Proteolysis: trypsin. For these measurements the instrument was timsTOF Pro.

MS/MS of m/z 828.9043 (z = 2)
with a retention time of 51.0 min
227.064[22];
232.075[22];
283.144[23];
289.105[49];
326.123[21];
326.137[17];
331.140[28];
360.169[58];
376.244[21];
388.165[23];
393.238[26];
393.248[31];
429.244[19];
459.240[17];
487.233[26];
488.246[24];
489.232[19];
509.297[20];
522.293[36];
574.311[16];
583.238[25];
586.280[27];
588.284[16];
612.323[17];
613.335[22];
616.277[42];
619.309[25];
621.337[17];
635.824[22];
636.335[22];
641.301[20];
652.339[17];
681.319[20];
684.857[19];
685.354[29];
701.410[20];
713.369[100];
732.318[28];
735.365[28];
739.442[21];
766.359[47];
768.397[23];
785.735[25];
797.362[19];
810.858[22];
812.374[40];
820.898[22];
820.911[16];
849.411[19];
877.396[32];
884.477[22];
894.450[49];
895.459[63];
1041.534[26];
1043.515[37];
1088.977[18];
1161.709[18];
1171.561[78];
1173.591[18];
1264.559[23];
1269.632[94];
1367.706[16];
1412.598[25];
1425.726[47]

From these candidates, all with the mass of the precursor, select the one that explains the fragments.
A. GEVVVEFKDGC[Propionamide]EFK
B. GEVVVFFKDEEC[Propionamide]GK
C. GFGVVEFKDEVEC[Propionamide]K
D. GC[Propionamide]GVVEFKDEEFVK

D; GC[Propionamide]GVVEFKDEEFVK. The b and y ion matches total 0 for A, 0 for B, 0 for C and 14 for D.

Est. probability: 0.99
Fragment matches:
232.075	b2
360.169	a4
388.165	b4
393.248	y3
459.240	a5
487.233	b5
522.293	y4
588.284	a6
616.277	b6
684.857	y11++
685.354	y11++ isotope
713.369	y12++
766.359	y6
894.450	y7
1041.534	y8
1264.559	b11
1269.632	y10
1425.726	y12